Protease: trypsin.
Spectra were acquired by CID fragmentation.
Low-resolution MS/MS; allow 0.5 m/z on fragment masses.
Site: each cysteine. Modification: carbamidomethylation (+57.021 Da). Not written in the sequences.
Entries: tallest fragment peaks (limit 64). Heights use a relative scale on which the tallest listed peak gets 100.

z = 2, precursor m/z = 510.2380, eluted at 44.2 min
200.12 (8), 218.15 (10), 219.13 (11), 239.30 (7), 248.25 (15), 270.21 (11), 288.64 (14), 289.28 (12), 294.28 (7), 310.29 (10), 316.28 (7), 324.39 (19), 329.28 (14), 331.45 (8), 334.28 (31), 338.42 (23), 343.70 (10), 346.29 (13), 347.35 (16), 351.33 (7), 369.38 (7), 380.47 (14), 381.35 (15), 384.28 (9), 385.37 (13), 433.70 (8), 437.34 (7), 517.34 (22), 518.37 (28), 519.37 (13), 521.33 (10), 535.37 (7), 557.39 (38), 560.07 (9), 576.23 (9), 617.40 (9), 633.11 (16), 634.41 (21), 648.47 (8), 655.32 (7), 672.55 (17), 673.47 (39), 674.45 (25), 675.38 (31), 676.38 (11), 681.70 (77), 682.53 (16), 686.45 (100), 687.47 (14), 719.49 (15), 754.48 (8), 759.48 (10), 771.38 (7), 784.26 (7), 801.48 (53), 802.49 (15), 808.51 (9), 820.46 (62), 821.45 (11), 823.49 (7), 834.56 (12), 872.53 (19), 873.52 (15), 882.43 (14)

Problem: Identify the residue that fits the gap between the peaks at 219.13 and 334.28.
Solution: The observed gap, 115.15, agrees with the residue mass of aspartate (D), 115.03.

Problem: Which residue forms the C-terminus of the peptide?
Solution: Lysine, symbol K.

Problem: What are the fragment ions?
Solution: 218.15 = y2; 331.45 = y3; 686.45 = y6; 801.48 = y7; 872.53 = y8; 219.13 = b2; 334.28 = b3; 316.28 = b3-H2O; 687.47 = y6 iso1

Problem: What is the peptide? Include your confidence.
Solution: M[+15.9949]ADPEEIAK
Confidence: confident, 98%
Competing matches: n/a

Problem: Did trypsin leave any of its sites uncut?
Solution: No site was missed.

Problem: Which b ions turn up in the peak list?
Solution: b2 and b3.

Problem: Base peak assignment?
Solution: It is y6 at m/z 686.45: the last 6 residues (PEEIAK), charge 1+.

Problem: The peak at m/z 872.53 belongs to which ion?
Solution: Assignment for m/z 872.53: y8, i.e. the last 8 residues (ADPEEIAK), charge 1+.